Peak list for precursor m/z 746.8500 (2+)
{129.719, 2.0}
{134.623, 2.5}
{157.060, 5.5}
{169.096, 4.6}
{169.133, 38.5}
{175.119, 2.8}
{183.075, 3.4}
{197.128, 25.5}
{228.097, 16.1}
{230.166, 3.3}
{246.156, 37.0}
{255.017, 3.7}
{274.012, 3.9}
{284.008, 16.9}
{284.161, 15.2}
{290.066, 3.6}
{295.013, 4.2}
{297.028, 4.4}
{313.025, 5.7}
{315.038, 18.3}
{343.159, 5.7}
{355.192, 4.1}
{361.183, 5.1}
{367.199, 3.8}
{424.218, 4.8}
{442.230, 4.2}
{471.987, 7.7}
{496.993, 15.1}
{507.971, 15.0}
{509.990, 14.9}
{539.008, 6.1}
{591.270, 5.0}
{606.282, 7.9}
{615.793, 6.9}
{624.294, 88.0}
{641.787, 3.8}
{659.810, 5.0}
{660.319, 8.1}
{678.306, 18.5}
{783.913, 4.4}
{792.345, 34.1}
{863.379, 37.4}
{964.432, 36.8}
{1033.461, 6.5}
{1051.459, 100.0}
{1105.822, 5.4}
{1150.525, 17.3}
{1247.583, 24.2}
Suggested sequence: SSAPVSTANSTEDAR
Est. probability: 0.90
Elemental formula: C58H97N19O27
Monoisotopic mass: 1491.6801 Da
Explained intensity: 75%
Source protein: Raftlin (RFTN1, Q14699)
Residues: 174-188
Species: Homo sapiens
Neutral mass: 1491.685 Da
Interpreted peaks:
{129.719, 2.0} (?)
{134.623, 2.5} (?)
{157.060, 5.5} (b2-H2O+)
{169.096, 4.6} (int. AP)
{169.133, 38.5} (int. PV-CO)
{175.119, 2.8} (y1+)
{183.075, 3.4} (?)
{197.128, 25.5} (int. PV)
{228.097, 16.1} (b3-H2O+)
{230.166, 3.3} (?)
{246.156, 37.0} (y2+)
{255.017, 3.7} (?)
{274.012, 3.9} (?)
{284.008, 16.9} (?)
{284.161, 15.2} (int. PVS)
{290.066, 3.6} (?)
{295.013, 4.2} (?)
{297.028, 4.4} (?)
{313.025, 5.7} (?)
{315.038, 18.3} (?)
{343.159, 5.7} (b4+)
{355.192, 4.1} (?)
{361.183, 5.1} (y3+)
{367.199, 3.8} (?)
{424.218, 4.8} (b5-H2O+)
{442.230, 4.2} (b5+)
{471.987, 7.7} (?)
{496.993, 15.1} (?)
{507.971, 15.0} (?)
{509.990, 14.9} (?)
{539.008, 6.1} (?)
{591.270, 5.0} (y5+)
{606.282, 7.9} (?)
{615.793, 6.9} (?)
{624.294, 88.0} (y12++)
{641.787, 3.8} (?)
{659.810, 5.0} (y13++)
{660.319, 8.1} (?)
{678.306, 18.5} (y6+)
{783.913, 4.4} (?)
{792.345, 34.1} (y7+)
{863.379, 37.4} (y8+)
{964.432, 36.8} (y9+)
{1033.461, 6.5} (y10-H2O+)
{1051.459, 100.0} (y10+)
{1105.822, 5.4} (?)
{1150.525, 17.3} (y11+)
{1247.583, 24.2} (y12+)

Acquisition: Sample species: Homo sapiens. Fragmentation was carried out by HCD.